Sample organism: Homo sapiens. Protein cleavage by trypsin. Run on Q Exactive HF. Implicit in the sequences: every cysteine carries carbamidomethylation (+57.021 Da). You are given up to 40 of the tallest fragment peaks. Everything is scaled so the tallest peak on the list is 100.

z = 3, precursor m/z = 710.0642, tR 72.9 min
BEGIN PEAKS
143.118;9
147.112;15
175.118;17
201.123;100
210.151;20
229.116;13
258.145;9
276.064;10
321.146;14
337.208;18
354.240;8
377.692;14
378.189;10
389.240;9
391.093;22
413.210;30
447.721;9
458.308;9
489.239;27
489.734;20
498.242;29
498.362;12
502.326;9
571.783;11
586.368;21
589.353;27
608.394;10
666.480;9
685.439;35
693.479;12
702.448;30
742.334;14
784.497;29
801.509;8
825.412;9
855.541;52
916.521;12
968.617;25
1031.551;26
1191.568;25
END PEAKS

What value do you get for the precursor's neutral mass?
The expression (m/z − 1.00728) × 3 evaluates to 2127.171 Da.

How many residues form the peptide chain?
The peptide is 19 residues long.

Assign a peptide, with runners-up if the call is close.
HHHTQIASTFIAVVQAIVR (99%)

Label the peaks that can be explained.
855.541 → y8
685.439 → y6
413.210 → b7²⁺
784.497 → y7
498.242 → b9-H2O²⁺
968.617 → y9
586.368 → y5
175.118 → y1
321.146 → b5²⁺
377.692 → b6²⁺
571.783 → b10-H2O²⁺
447.721 → b8-H2O²⁺
458.308 → y4
825.412 → b7

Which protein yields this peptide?
Glutathione hydrolase 1 proenzyme (GGT1, P19440), residues 531 to 549 (not unique: other genes encoding it, 4).

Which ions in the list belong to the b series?
b5, b6 and b7.